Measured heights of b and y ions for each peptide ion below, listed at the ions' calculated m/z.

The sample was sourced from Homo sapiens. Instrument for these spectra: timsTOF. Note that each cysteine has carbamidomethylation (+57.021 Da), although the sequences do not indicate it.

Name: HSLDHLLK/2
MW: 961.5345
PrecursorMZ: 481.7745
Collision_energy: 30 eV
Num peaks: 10
260.197 59 y2
338.182 56 b3
453.209 69 b4
510.340 100 y4
590.268 95 b5
625.367 23 y5
703.352 66 b6
738.451 35 y6
816.436 80 b7
825.483 45 y7

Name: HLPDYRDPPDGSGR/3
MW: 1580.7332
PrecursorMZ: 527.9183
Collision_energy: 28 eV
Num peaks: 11
251.150 65 b2
376.194 45 y4
449.214 44 b7^2
560.263 73 y10^2
588.274 33 y6
617.776 38 y11^2
632.291 45 b11^2
666.302 100 y12^2
685.326 43 y7
722.844 48 y13^2
897.421 44 b7

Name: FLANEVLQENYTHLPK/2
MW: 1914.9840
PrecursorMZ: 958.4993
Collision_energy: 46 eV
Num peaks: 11
244.166 100 y2
575.282 48 b5
595.356 42 y5
674.351 47 b6
758.420 47 y6
872.462 29 y7
1001.505 51 y8
1129.564 58 y9
1242.648 33 y10
1341.716 50 y11
1470.759 54 y12

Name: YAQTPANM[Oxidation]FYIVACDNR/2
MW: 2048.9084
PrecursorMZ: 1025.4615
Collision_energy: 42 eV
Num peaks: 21
235.108 40 b2
289.162 84 y2
363.166 93 b3
464.214 100 b4
561.267 47 b5
564.219 30 y4
632.304 51 b6
635.257 71 y5
734.325 46 y6
746.347 55 b7
847.409 59 y7
893.382 65 b8
1010.472 70 y8
1157.541 25 y9
1203.514 32 b10
1304.576 21 y10
1316.598 52 b11
1415.666 35 b12
1489.656 38 y12
1586.709 26 y13
1687.757 21 y14

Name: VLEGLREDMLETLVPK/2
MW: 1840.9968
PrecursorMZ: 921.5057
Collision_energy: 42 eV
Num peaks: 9
244.166 100 y2
343.234 73 y3
799.492 27 y7
912.479 36 b8
930.533 59 y8
1043.519 42 b9
1285.646 55 b11
1499.777 19 b13
1598.846 44 b14

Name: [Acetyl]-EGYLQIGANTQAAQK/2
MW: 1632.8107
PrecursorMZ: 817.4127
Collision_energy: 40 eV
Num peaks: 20
275.171 46 y2
346.208 71 y3
392.145 100 b3
417.246 37 y4
505.229 63 b4
545.304 64 y5
633.288 36 b5
646.352 39 y6
746.372 59 b6
760.395 57 y7
803.393 64 b7
831.432 29 y8
874.430 42 b8
888.453 100 y9
988.473 31 b9
1001.537 75 y10
1129.596 43 y11
1242.680 21 y12
1288.617 26 b12
1462.765 11 y14

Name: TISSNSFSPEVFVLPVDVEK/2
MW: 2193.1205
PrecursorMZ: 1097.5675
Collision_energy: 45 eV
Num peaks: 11
375.224 28 y3
503.246 100 b5
590.278 83 b6
686.372 38 y6
799.456 50 y7
898.524 29 y8
1045.593 69 y9
1144.661 44 y10
1149.542 45 b11
1370.757 25 y12
1395.679 47 b13

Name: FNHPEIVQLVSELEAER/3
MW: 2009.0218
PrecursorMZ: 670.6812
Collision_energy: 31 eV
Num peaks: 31
304.162 3 y2
373.688 7 y6^2
375.199 5 y3
399.178 6 b3
417.204 11 y7^2
466.738 13 y8^2
483.246 24 b8^2
496.230 5 b4
504.241 11 y4
523.280 7 y9^2
539.788 32 b9^2
587.309 7 y10^2
589.322 20 b10^2
617.325 21 y5
625.273 7 b5
632.838 4 b11^2
738.357 12 b6
746.368 26 y6
753.901 7 b13^2
806.433 2 y14^2
818.422 8 b14^2
833.400 100 y7
837.425 13 b7
874.963 6 y15^2
932.468 24 y8
965.484 27 b8
1045.552 10 y9
1078.568 11 b9
1173.611 2 y10
1177.636 9 b10
1393.711 2 b12

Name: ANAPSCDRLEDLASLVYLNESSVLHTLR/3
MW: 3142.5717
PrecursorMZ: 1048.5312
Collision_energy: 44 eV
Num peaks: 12
389.251 59 y3
526.310 57 y4
750.841 81 b14^2
825.494 50 y7
912.526 23 y8
938.449 40 b17^2
958.036 100 y17^2
1041.569 31 y9
1155.612 36 y10
1268.696 47 y11
1378.171 28 b25^2
1431.759 79 y12

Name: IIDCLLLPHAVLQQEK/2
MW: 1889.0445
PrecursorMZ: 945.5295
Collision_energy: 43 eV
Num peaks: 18
404.214 28 y3
502.233 73 b4
532.273 67 y4
615.317 100 b5
645.357 71 y5
728.401 76 b6
744.425 50 y6
815.462 22 y7
841.485 60 b7
1049.574 91 y9
1075.597 40 b9
1146.634 16 b10
1162.658 49 y10
1245.702 36 b11
1275.742 53 y11
1358.786 31 b12
1388.826 63 y12
1486.845 60 b13

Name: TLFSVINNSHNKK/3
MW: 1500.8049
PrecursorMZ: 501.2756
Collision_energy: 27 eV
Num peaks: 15
362.207 34 b3
389.251 25 y3
449.239 20 b4
477.759 35 y8^2
526.310 51 y4
527.294 49 y9^2
548.308 16 b5
570.810 72 y10^2
613.342 9 y5
614.309 37 b11^2
644.344 100 y11^2
700.886 40 y12^2
727.385 30 y6
841.427 19 y7
954.512 40 y8

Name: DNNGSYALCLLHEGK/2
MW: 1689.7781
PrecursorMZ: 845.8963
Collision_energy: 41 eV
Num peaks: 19
230.077 59 b2
333.177 49 y3
401.142 75 b4
470.236 92 y4
488.174 100 b5
583.320 76 y5
651.237 31 b6
696.404 55 y6
722.274 68 b7
835.358 57 b8
856.435 73 y7
969.519 46 y8
1040.556 25 y9
1108.473 21 b10
1203.619 85 y10
1290.651 35 y11
1347.673 22 y12
1358.616 28 b12
1461.715 32 y13